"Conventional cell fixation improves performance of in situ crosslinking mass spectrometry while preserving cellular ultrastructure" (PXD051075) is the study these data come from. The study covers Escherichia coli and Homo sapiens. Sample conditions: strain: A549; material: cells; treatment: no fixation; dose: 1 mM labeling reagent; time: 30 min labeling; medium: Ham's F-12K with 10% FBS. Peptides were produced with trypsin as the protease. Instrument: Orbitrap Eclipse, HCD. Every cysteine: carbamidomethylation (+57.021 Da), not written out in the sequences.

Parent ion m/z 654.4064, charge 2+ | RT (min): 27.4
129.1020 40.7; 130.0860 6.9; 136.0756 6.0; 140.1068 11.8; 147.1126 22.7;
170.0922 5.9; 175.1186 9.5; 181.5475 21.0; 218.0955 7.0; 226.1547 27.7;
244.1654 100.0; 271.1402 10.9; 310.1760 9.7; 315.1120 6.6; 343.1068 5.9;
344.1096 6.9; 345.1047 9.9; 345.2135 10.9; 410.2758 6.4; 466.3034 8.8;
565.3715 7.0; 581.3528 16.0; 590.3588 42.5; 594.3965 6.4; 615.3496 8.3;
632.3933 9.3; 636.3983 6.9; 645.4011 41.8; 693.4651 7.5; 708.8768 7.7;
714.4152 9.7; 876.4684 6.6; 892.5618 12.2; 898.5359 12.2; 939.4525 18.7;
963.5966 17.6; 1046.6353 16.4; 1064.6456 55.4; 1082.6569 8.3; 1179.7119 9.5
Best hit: KPK[+56.0262]K[+56.0262]VAGAATPK - good
Chemical formula: C60H106N16O16 | Calculated mass: 1306.7973 Da | Precursor error: +0.7 ppm | Bond coverage: 9 of 11 | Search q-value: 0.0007 | Observed mass: 1306.798 Da | Order taken from the database: A6-A8
Explained peaks: 129.1020: y1-H2O, 130.0860: y1-NH3, 147.1126: y1, 226.1547: b2, 244.1654: y2, 271.1402: internal AGAA, 345.2135: y3, 410.2758: b3, 466.3034: internal PK[+56.0262]K[+56.0262], 565.3715: internal PK[+56.0262]K[+56.0262]V, 581.3528: b11^2, 590.3588: y11^2, 594.3965: b4, 615.3496: y7, 645.4011: precursor-H2O^2, 693.4651: b5, 714.4152: y8, 892.5618: b8, 898.5359: y9, 963.5966: b9, 1046.6353: b10-H2O, 1064.6456: b10, 1082.6569: y10, 1179.7119: y11